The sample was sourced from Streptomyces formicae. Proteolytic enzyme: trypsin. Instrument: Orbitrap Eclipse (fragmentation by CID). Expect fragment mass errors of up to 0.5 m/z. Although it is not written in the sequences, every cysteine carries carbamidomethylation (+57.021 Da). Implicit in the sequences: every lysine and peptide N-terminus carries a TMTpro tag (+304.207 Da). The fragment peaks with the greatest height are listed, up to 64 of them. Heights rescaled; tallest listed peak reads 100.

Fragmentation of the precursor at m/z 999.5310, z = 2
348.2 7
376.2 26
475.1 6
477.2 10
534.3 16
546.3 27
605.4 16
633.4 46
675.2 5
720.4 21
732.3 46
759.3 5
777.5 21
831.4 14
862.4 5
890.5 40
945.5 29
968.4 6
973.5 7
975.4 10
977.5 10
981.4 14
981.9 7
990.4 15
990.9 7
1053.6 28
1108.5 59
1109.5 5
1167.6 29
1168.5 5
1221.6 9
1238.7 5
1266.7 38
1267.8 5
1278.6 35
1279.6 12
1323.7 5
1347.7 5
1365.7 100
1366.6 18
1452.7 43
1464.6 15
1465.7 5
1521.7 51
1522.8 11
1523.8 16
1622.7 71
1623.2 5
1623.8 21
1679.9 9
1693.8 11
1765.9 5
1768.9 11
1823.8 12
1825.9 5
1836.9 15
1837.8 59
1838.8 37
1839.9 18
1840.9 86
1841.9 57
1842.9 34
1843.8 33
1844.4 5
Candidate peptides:
1. ATGVSGIYNVGEAGVGSR (prob. 99%)
Modifications: only the fixed ones | Calculated monoisotopic mass: 1997.0503 Da | Intensity explained: 66% | From protein: Choice-of-anchor A family protein (KY5_0764, A0A291Q2F1) | Location: 117-134 | Order not fixed by the main ion series: G14-V15, G16-R18
Annotated peaks: a1 = 348.2, b1 = 376.2, b2 = 477.2, b3 = 534.3, y6 = 546.3, a4 = 605.4, b4 = 633.4, y7 = 675.2, b5 = 720.4, y8 = 732.3, b6-18 = 759.3, b6 = 777.5, y9 = 831.4, a7 = 862.4, b7 = 890.5, y10 = 945.5, precursor-18^2+ = 990.4, b8 = 1053.6, y11 = 1108.5, y11 iso1 = 1109.5, b9 = 1167.6, b9 iso1 = 1168.5, y12 = 1221.6, a10 = 1238.7, b10 = 1266.7, b10 iso1 = 1267.8, y13 = 1278.6, y13 iso1 = 1279.6, b11 = 1323.7, y14-18 = 1347.7, y14 = 1365.7, y14 iso1 = 1366.6, b12 = 1452.7, y15 = 1464.6, y15 iso1 = 1465.7, y16 = 1521.7, y16 iso1 = 1522.8, b13 = 1523.8, y17 = 1622.7, b15 = 1679.9